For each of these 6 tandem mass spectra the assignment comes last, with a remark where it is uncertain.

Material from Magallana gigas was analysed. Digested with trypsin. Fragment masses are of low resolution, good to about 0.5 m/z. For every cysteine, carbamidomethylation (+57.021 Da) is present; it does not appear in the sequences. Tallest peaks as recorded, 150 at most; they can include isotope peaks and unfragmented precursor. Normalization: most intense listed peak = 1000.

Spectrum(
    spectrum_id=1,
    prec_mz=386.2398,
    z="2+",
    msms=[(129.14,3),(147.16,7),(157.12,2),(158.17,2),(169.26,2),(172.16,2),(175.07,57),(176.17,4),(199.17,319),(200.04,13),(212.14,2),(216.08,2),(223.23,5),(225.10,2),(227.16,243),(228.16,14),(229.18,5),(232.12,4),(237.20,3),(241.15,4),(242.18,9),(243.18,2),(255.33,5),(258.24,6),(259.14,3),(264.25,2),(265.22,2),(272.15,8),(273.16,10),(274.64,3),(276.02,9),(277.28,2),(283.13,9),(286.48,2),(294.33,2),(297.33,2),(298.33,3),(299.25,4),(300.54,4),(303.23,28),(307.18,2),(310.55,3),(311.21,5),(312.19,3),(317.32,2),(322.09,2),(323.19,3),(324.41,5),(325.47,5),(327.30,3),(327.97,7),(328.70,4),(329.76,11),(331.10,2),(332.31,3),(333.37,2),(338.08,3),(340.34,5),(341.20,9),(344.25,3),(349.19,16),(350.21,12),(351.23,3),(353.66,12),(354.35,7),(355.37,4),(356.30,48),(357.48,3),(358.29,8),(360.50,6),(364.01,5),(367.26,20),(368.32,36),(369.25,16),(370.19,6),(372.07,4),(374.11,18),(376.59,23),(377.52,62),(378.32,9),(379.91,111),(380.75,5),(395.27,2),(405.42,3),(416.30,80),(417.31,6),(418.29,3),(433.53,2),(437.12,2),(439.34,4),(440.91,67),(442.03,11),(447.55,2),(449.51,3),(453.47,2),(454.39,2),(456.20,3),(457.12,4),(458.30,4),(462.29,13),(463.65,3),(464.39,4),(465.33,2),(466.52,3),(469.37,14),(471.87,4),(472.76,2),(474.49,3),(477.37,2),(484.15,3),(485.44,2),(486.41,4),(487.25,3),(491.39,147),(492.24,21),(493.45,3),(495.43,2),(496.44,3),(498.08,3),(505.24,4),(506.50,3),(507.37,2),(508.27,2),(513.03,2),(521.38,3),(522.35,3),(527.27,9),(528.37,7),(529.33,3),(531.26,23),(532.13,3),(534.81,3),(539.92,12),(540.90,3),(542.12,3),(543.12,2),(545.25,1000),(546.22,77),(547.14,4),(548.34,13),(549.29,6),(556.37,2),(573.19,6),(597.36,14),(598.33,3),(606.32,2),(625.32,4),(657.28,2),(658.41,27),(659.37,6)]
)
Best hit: LLLEGAR
Estimated probability: 55%
Lower-ranked matches: another sequence or form (45%)
Fragment assignments:
- y1, 175.07
- a2, 199.17
- b2, 227.16
- y3, 303.23
- y5, 545.25
- y5 iso1, 546.22
- y6, 658.41
- y6 iso1, 659.37

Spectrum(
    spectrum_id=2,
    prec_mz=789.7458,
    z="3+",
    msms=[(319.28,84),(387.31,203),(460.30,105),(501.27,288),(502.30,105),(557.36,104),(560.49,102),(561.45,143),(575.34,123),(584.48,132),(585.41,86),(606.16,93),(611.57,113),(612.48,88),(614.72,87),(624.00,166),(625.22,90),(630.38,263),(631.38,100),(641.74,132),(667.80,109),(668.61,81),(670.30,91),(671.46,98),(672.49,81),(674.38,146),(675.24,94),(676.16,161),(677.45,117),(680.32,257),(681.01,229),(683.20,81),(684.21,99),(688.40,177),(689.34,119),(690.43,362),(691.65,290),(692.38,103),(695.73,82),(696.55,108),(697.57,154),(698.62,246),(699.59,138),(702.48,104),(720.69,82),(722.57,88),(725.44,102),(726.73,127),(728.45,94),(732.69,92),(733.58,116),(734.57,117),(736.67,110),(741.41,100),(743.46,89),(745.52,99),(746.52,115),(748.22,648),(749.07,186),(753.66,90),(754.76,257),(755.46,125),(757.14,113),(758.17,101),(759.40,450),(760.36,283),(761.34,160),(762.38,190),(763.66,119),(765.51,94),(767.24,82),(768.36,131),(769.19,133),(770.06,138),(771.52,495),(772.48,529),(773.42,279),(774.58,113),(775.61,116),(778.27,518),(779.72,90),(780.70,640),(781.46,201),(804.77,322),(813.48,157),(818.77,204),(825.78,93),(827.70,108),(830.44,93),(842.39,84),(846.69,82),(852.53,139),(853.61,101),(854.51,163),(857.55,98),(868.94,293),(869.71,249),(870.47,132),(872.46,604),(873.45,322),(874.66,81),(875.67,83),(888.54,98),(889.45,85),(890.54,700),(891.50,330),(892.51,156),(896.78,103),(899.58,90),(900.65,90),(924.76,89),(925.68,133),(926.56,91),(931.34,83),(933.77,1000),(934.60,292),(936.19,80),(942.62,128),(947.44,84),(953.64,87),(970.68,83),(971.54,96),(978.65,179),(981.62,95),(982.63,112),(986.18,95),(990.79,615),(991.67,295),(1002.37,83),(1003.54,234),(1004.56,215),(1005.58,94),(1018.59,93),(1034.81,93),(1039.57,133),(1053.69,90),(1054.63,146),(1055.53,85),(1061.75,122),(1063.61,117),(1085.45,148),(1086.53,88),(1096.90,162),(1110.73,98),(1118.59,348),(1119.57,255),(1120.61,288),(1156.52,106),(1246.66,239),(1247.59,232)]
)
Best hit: NKVEIIEVEGVANVLEENPDR with an M+1 precursor
Estimated probability: 90%
Lower-ranked matches: none close
Molecular formula: C101H168N28O37 | Monoisotopic mass: 2365.2125 Da
Fragment assignments:
- y3, 387.31
- y4, 501.27
- y4 iso1, 502.30
- b5, 584.48
- y5, 630.38
- y5 iso1, 631.38
- b6, 697.57
- b13²⁺, 698.62
- b14²⁺, 748.22
- y6, 759.40
- y6 iso1, 760.36
- b15²⁺, 804.77
- y7, 872.46
- y7 iso1, 873.45
- b8, 925.68
- b8 iso1, 926.56
- b17²⁺, 933.77
- y8, 971.54
- b18²⁺, 990.79
- b9, 1054.63
- b9 iso1, 1055.53
- y9, 1085.45
- y9 iso1, 1086.53
- y10, 1156.52

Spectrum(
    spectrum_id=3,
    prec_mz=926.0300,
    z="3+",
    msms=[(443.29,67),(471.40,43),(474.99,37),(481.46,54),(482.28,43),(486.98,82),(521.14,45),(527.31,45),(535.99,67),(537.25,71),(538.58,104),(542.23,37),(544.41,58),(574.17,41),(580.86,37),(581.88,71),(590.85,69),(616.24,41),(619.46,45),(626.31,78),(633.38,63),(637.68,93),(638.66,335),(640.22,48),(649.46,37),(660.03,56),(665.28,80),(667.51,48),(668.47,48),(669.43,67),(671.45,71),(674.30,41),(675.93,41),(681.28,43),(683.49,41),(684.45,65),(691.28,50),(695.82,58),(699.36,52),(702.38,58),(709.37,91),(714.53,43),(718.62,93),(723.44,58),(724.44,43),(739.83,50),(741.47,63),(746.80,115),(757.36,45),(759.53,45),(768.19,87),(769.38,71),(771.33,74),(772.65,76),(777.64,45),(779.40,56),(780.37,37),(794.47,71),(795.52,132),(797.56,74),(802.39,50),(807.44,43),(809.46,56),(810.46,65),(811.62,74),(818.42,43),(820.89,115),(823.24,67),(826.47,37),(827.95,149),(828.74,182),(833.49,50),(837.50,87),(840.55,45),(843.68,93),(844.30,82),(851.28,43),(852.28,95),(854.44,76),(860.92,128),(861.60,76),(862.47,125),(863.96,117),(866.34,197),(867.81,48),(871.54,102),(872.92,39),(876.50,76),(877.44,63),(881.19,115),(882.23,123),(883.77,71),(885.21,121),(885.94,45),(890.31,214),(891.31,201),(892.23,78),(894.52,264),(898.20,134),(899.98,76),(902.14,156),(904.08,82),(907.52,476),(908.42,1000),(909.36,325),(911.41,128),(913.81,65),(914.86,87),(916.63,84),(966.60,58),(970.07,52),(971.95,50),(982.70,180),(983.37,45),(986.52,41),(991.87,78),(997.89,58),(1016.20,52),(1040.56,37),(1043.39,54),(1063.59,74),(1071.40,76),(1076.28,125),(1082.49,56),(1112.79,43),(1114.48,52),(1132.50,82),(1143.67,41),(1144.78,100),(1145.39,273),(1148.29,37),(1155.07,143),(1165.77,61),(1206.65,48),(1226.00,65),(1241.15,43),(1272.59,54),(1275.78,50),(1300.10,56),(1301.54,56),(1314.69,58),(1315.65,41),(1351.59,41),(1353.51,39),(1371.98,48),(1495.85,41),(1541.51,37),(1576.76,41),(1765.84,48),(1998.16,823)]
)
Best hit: none found

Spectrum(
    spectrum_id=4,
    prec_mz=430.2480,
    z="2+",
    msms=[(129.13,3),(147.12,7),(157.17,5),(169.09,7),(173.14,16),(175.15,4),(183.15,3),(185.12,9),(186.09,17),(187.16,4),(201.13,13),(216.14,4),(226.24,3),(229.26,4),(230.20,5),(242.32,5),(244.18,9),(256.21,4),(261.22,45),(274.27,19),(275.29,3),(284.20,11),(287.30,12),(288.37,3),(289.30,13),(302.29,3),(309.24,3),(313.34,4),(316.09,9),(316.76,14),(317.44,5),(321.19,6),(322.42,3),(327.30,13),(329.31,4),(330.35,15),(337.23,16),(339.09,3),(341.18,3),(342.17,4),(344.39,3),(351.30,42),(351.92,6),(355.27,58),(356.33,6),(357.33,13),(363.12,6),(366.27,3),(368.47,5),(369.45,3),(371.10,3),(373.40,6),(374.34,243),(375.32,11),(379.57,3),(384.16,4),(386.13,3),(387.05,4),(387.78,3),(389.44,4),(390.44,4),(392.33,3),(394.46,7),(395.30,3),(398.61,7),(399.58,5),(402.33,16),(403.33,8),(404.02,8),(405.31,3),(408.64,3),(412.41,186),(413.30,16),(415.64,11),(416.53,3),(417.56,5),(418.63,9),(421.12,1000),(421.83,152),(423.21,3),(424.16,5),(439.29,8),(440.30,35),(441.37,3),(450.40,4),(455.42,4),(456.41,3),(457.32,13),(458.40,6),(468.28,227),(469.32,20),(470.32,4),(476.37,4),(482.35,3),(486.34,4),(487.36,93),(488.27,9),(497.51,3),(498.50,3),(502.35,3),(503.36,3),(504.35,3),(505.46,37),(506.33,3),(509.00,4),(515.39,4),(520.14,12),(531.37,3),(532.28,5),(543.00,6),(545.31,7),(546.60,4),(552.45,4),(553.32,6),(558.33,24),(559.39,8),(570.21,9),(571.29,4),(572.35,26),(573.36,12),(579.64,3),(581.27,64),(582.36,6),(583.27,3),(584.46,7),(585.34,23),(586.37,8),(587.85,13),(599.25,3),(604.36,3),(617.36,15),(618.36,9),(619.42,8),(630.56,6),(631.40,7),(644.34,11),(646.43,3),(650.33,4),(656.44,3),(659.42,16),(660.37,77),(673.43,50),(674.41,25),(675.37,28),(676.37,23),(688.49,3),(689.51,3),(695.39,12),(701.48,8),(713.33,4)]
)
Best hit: EATAIINK
Estimated probability: 90%
Lower-ranked matches: none close
Molecular formula: C37H66N10O13 | Monoisotopic mass: 858.4811 Da
Fragment assignments:
- y2, 261.22
- b4-H2O, 355.27
- b4-H2O iso1, 356.33
- y3, 374.34
- y3 iso1, 375.32
- prec-H2O²⁺, 421.12
- b5-H2O, 468.28
- b5-H2O iso1, 469.32
- y4, 487.36
- y4 iso1, 488.27
- y5, 558.33
- y5 iso1, 559.39
- b6-H2O, 581.27
- b6-H2O iso1, 582.36

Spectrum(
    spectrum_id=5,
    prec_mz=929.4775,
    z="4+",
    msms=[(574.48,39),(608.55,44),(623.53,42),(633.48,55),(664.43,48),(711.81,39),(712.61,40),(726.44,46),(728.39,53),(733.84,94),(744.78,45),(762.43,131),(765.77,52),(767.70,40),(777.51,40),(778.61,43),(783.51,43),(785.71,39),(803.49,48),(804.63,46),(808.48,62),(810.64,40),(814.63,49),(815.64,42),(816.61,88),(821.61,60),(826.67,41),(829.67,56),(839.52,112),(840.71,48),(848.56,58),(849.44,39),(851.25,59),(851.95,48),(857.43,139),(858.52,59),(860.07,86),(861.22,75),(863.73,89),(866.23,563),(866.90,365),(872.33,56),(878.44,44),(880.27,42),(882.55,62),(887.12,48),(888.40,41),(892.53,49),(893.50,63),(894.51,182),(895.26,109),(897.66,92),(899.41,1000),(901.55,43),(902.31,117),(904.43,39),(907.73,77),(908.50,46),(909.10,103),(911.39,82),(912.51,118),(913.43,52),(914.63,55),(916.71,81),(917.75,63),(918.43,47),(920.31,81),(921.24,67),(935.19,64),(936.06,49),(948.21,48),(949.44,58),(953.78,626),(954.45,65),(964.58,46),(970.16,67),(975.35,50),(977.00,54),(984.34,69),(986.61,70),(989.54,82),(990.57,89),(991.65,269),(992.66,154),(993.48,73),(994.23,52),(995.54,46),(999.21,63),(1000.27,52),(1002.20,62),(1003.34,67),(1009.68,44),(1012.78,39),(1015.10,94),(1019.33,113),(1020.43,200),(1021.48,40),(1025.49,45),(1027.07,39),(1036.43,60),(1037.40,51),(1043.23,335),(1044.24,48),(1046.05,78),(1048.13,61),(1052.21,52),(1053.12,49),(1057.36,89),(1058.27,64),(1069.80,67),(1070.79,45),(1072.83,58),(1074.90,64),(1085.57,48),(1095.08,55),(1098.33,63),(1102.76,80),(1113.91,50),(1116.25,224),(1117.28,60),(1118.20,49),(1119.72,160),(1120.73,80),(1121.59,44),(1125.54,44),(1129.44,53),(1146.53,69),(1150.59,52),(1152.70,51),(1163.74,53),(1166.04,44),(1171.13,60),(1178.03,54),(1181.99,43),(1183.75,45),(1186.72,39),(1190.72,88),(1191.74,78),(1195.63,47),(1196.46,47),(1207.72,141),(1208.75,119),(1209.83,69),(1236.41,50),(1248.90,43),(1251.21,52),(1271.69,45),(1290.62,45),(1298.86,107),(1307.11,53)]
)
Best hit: none found

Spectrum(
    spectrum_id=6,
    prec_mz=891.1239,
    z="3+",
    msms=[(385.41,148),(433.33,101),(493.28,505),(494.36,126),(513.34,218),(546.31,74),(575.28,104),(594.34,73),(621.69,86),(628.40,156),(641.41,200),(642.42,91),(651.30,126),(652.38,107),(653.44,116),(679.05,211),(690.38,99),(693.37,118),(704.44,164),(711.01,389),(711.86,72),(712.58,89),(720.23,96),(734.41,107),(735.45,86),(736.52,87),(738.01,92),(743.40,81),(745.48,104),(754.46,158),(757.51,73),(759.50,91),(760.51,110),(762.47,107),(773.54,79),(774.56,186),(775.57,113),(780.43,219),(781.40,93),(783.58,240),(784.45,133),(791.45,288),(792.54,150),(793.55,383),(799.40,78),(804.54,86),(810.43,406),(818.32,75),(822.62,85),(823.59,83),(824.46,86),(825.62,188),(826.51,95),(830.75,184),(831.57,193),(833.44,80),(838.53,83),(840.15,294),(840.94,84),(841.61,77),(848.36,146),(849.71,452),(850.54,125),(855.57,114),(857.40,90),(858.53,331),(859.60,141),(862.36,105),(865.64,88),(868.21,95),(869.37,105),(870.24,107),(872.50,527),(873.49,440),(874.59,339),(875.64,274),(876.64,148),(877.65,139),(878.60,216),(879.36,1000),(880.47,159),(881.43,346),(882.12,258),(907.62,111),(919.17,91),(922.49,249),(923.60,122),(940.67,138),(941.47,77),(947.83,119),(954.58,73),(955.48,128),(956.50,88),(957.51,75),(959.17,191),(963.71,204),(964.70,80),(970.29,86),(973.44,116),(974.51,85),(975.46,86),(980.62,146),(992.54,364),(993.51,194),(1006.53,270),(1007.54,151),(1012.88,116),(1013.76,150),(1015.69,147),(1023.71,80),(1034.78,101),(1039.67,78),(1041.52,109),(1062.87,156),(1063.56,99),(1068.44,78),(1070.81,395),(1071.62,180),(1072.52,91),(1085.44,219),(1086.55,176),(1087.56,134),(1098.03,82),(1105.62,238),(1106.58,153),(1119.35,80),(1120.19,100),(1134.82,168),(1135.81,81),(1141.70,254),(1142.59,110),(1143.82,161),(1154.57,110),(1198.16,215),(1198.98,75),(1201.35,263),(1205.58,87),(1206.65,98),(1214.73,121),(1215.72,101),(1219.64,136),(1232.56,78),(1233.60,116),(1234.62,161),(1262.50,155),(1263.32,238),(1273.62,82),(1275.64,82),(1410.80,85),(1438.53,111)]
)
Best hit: no peptide assigned